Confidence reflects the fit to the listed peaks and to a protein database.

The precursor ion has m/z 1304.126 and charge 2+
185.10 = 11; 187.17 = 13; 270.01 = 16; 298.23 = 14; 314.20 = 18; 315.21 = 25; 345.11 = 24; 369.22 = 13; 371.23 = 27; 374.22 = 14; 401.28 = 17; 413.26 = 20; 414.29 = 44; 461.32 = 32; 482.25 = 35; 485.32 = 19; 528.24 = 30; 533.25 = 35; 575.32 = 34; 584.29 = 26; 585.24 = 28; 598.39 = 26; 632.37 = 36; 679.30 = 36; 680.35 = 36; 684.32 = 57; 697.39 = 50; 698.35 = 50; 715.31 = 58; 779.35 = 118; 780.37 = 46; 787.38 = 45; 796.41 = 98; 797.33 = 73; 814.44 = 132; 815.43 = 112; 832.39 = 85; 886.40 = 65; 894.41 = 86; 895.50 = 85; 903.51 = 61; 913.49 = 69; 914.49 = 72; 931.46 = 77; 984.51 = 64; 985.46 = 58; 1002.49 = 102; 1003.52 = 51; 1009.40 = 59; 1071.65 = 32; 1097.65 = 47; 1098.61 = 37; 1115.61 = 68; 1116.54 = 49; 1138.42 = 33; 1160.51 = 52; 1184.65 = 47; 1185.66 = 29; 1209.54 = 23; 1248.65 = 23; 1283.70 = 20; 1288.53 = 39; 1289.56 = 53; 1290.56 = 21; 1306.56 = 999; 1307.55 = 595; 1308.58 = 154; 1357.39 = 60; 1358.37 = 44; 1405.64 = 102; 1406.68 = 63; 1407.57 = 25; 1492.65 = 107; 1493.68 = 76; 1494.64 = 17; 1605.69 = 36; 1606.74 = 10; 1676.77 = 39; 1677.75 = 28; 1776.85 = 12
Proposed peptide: VSTTENSLVALSVPAEDDTCNSQVK
Match confidence: firm
Close rivals: -
Modified residues: none; Chemical formula: C107H179N29O44S; Theoretical neutral mass: 2606.2381 Da; Matched intensity: 69%; Backbone bonds with an ion: 17 of 24; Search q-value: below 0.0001; Order not fixed by the main ion series: V1-S2, T4-N6, S7-L8, T19-C20, Q23-K25
Peak assignments:
| m/z | ion |
|---|---|
| 374.22 | y3+ |
| 461.32 | y4+ |
| 575.32 | y5+ |
| 779.35 | y7+ |
| 894.41 | y8+ |
| 1009.40 | y9+ |
| 1138.42 | y10+ |
| 1209.54 | y11+ |
| 1306.56 | y12+ |
| 1405.64 | y13+ |
| 1492.65 | y14+ |
| 1605.69 | y15+ |
| 1676.77 | y16+ |
| 1160.51 | y22++ |
| 187.17 | b2+ |
| 632.37 | b6+ |
| 832.39 | b8+ |
| 931.46 | b9+ |
| 1002.49 | b10+ |
| 1115.61 | b11+ |
| 1288.53 | y12-H2O+ |
| 1289.56 | y12-NH3+ |
| 371.23 | b4-H2O+ |
| 814.44 | b8-H2O+ |
| 913.49 | b9-H2O+ |
| 914.49 | b9-NH3+ |
| 984.51 | b10-H2O+ |
| 1097.65 | b11-H2O+ |
| 1184.65 | b12-H2O+ |
| 1283.70 | b13-H2O+ |
| 903.51 | a9+ |
| 780.37 | y7+ 13C |
| 1003.52 | b10+ 13C |
| 1116.54 | b11+ 13C |
| 1290.56 | y12-NH3+ 13C |
| 1307.55 | y12+ 13C |
| 1406.68 | y13+ 13C |
| 1493.68 | y14+ 13C |
| 1606.74 | y15+ 13C |
| 1677.75 | y16+ 13C |

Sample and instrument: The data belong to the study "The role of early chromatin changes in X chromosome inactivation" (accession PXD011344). Sampled organism(s): Mus musculus. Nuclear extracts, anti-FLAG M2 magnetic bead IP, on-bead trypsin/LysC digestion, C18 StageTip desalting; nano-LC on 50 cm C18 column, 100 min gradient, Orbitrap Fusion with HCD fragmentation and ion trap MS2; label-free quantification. Recorded for this sample: strain: TX1072 female embryonic stem cell line or derived clone; material: embryonic stem cell nuclear extract; extract: anti-FLAG immunoprecipitation, on-bead digest. Proteins were subjected to digestion with trypsin. Which instrument and fragmentation? Orbitrap Fusion and HCD. Fragment masses are of low resolution, good to about 0.5 m/z.